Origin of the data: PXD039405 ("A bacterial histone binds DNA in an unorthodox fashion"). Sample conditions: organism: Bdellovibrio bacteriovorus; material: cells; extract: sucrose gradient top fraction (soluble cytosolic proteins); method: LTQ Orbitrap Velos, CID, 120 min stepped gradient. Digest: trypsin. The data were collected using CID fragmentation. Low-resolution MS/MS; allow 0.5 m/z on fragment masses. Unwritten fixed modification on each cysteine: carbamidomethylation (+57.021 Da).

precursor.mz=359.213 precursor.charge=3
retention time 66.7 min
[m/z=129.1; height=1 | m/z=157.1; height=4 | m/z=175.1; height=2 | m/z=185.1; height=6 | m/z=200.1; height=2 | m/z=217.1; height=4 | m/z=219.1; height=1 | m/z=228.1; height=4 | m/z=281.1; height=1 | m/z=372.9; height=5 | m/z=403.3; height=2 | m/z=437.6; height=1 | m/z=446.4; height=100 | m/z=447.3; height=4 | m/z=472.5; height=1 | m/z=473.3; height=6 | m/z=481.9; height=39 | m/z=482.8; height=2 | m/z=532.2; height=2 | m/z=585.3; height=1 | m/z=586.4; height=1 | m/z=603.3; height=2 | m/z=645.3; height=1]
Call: LAFVNKLDR [99%]
Modified residues: none
Monoisotopic mass: 1074.6186 Da
Share of listed intensity explained: 79%
Cleavages seen: 4 of 8
From protein: Elongation factor G 2 (fusA2, Q6MP77)
Species: Bdellovibrio bacteriovorus
Neutral mass: 1074.617 Da
Order taken from the database: V4-D8
Peak identities: 175.1 -> y1 | 185.1 -> b2 | 372.9 -> y6 2+ | 446.4 -> y7 2+ | 481.9 -> y8 2+